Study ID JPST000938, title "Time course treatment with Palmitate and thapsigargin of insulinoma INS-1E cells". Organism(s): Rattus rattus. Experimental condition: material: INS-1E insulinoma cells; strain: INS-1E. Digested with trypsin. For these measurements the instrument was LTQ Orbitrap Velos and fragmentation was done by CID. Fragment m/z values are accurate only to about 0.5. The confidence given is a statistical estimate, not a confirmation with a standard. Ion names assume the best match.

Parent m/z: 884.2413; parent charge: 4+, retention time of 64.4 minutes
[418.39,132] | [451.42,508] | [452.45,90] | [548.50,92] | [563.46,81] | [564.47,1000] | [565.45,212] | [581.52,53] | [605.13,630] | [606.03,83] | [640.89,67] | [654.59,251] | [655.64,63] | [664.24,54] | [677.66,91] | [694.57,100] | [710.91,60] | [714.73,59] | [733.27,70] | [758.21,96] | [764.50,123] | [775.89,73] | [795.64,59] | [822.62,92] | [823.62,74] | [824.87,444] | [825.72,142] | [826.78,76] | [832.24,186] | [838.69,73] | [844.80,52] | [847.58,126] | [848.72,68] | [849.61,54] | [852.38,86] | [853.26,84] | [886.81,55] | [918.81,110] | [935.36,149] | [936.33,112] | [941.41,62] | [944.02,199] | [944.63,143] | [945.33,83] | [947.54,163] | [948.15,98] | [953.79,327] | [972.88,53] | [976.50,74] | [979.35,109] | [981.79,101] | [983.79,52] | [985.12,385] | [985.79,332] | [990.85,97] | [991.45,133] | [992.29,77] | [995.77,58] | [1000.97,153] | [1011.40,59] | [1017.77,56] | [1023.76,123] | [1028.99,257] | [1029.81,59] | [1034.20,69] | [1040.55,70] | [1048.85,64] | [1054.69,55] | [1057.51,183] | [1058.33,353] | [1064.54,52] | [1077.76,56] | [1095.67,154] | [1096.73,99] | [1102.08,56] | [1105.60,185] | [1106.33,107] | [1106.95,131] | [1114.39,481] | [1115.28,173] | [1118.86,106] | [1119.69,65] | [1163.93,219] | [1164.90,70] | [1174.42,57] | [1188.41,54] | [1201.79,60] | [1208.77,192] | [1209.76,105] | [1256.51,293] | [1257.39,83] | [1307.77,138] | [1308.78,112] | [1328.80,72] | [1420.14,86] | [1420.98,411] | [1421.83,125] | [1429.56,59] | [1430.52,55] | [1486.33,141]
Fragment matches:
* 451.42 = y1
* 564.47 = y2
* 677.66 = y3
* 764.50 = y4
* 1023.76 = y7
* 758.21 = y11^2
* 822.62 = y12^2
* 944.02 = y14^2
* 1057.51 = y16^2
* 1114.39 = y17^2
* 1163.93 = y18^2
* 418.39 = b1
* 581.52 = b2
* 694.57 = b3
* 795.64 = b4
* 1095.67 = b7
* 1208.77 = b8
* 605.13 = b8^2
* 1307.77 = b9
* 1256.51 = b19^2
* 563.46 = b2-H2O
* 1118.86 = b17-H2O^2
* 1420.98 = y23^2 or b10
* 452.45 = y1 13C
* 565.45 = y2 13C
* 1096.73 = b7 13C
* 1209.76 = b8 13C
* 1308.78 = b9 13C
Sequences that fit:
* (itraq8)-IYLTADNLVLNLQDESFTRGSDSLIK(itraq8) - fairly confident, 90%
Elemental formula: C143[13C]14H257N39[15N]2O50
Explained intensity: 43%
Bonds covered: 16 of 25
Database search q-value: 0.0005
From protein: Prohibitin-2 (Phb2, Q5XIH7)
Position in protein: 271-296
Neutral mass: 3532.936 Da
Order not fixed by the main ion series: A5-N7, N11-L12, Q13-D14, S16-R19, G20-D22